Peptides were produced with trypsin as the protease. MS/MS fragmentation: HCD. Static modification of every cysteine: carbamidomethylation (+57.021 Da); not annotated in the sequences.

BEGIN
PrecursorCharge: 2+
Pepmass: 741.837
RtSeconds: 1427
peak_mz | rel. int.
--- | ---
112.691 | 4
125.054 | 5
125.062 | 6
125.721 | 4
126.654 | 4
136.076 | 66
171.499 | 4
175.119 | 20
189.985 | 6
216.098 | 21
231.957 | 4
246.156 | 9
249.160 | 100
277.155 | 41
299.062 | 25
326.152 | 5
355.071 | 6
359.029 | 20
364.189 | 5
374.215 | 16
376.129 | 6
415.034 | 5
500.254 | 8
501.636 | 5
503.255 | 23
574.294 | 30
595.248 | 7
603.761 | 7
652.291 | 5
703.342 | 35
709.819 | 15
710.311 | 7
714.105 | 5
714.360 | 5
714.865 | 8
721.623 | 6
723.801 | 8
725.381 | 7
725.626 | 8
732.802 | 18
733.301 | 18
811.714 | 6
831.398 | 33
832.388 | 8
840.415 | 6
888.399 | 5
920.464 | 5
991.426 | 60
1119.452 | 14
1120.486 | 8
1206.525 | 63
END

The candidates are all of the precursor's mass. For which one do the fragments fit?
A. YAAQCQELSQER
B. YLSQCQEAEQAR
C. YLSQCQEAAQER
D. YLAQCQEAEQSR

The answer is B.

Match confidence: confident
Peaks accounted for: 175.119 = y1 +R | 246.156 = y2 +A | 374.215 = y3 +Q | 503.255 = y4 +E | 574.294 = y5 +A | 703.342 = y6 +E | 831.398 = y7 +Q | 991.426 = y8 +C | 1206.525 = y10 +SQ | 603.761 = y10^2 | 277.155 = b2 +YL | 364.189 = b3 +S | 595.248 = y10-NH3^2 | 249.160 = a2 | 216.098 = internal-SQ | 376.129 = internal-SQC | 136.076 = Imm-Y